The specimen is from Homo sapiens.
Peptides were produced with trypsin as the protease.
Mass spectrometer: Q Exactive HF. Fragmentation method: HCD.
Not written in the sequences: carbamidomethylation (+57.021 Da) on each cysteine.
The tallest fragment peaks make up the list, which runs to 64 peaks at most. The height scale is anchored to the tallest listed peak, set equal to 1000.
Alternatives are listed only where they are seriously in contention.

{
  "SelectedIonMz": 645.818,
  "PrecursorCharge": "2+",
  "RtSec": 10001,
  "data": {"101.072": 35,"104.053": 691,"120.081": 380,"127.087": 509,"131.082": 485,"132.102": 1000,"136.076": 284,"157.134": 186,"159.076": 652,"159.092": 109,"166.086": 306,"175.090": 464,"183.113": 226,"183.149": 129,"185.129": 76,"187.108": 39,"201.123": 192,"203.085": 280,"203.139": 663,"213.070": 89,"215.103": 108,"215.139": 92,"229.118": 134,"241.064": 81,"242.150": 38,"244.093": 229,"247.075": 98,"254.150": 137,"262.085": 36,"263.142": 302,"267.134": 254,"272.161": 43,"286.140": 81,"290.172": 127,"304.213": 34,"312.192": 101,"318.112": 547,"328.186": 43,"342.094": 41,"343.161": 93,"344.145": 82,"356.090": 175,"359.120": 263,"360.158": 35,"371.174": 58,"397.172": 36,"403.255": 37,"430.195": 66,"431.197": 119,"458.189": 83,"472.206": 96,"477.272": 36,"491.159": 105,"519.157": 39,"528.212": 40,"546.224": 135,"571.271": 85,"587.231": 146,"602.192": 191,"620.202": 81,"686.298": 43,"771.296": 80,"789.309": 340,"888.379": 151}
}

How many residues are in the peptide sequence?
It has 12 residues.

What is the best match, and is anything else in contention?
AMDLDQDVLSAL
Match confidence: near certain

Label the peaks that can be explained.
y1	132.102
y2	203.139
y3	290.172
y4	403.255
b2	203.085
b3	318.112
b4	431.197
b5	546.224
b7	789.309
b8	888.379
y2-H2O	185.129
y3-H2O	272.161
b5-H2O	528.212
b7-H2O	771.296
a2	175.090
internal DVL	328.186
internal QDV	343.161
internal DLD	344.145
internal DQD	359.120
internal MDL	360.158
internal DQDV	458.189
internal DLDQ	472.206
Q immonium	101.072
M immonium	104.053

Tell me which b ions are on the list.
b2, b3, b4, b5, b7 and b8.

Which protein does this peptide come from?
Laminin subunit beta-1 (LAMB1, P07942), residues 1444 to 1455.

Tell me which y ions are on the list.
y1, y2, y3 and y4.